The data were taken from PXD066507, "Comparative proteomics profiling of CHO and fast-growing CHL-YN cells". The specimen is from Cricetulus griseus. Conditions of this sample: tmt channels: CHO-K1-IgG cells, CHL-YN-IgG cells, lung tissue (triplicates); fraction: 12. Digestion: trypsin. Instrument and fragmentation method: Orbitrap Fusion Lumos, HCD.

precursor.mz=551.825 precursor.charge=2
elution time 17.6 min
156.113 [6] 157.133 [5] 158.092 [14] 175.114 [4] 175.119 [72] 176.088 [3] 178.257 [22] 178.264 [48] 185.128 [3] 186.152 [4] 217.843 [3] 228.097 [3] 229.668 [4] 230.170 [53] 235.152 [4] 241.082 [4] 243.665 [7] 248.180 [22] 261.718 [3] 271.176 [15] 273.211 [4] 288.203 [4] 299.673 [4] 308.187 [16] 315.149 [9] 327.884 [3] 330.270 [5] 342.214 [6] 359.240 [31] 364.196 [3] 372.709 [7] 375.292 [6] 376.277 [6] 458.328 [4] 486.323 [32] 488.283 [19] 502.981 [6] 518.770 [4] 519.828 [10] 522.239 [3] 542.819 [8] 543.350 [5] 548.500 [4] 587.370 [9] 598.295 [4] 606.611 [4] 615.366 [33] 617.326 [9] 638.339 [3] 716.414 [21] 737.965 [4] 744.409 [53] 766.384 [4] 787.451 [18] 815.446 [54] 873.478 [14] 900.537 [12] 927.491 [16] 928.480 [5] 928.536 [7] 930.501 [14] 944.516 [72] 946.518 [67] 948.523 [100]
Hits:
1. K[TMT6plex]QEEALR [tentative, 55%]
2. something else [tentative, 45%]
Neutral mass: 1101.635 Da
Peak assignments:
156.113 [6](?) 157.133 [5](?) 158.092 [14](y1-NH3) 175.114 [4](?) 175.119 [72](y1) 176.088 [3](?) 178.257 [22](?) 178.264 [48](?) 185.128 [3](?) 186.152 [4](?) 217.843 [3](?) 228.097 [3](?) 229.668 [4](?) 230.170 [53](whole tag) 235.152 [4](?) 241.082 [4](?) 243.665 [7](?) 248.180 [22](?) 261.718 [3](?) 271.176 [15](y2-NH3) 273.211 [4](?) 288.203 [4](y2) 299.673 [4](?) 308.187 [16](?) 315.149 [9](?) 327.884 [3](?) 330.270 [5](a1) 342.214 [6](y3-NH3) 359.240 [31](y3) 364.196 [3](b4-NH3(2+)) 372.709 [7](b4(2+)) 375.292 [6](?) 376.277 [6](?) 458.328 [4](a2) 486.323 [32](b2) 488.283 [19](y4) 502.981 [6](?) 518.770 [4](?) 519.828 [10](?) 522.239 [3](?) 542.819 [8](p-H2O(2+)) 543.350 [5](?) 548.500 [4](?) 587.370 [9](a3) 598.295 [4](?) 606.611 [4](?) 615.366 [33](b3) 617.326 [9](y5) 638.339 [3](?) 716.414 [21](a4) 737.965 [4](?) 744.409 [53](b4) 766.384 [4](?) 787.451 [18](a5) 815.446 [54](b5) 873.478 [14](?) 900.537 [12](a6) 927.491 [16](?) 928.480 [5](?) 928.536 [7](b6) 930.501 [14](?) 944.516 [72](?) 946.518 [67](?) 948.523 [100](?)